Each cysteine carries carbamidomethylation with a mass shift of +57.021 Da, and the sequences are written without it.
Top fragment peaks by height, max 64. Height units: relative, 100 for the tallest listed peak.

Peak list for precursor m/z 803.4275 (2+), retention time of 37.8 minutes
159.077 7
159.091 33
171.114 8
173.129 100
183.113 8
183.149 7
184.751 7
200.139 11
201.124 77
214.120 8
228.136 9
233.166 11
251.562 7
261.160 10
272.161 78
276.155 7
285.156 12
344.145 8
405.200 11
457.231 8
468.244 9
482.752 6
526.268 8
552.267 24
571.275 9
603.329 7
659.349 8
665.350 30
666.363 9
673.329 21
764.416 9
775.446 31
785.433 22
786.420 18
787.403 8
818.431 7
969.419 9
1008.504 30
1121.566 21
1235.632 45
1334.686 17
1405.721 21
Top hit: TVAVNIDEVLFEEK (99%)
Chemical formula: C72H116N16O25 | Calculated monoisotopic mass: 1604.8298 Da | Mass error: +6.7 ppm | Explained intensity: 72% | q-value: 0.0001 | Neutral mass: 1604.840 Da | Stretches of unproven order: T1-V2, D7-E8, E13-K14
Ion assignments:
y2 276.155
y3 405.200
y4 552.267
y5 665.350
y6 764.416
y8 1008.504
y9 1121.566
y10 1235.632
y11 1334.686
y12 1405.721
b2 201.124
b3 272.161
b2-H2O 183.113
b5-NH3 468.244
a2 173.129
int(VA) 171.114
int(NI-CO) 200.139
int(VN) 214.120
int(NI) 228.136
int(LF-CO) 233.166
int(LF) 261.160
int(AVN) 285.156
int(DEV) 344.145
int(IDEV) 457.231

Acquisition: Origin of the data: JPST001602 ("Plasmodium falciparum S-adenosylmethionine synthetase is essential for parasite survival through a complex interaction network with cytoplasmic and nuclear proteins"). Conditions of this sample: organism: Plasmodium falciparum; strain: NF54; extract: streptavidin pull-down of biotinylated proteins; method: nanoLC-MS/MS Orbitrap Exploris 480 DDA positive mode. Peptides were produced with trypsin as the protease. Fragmentation: HCD.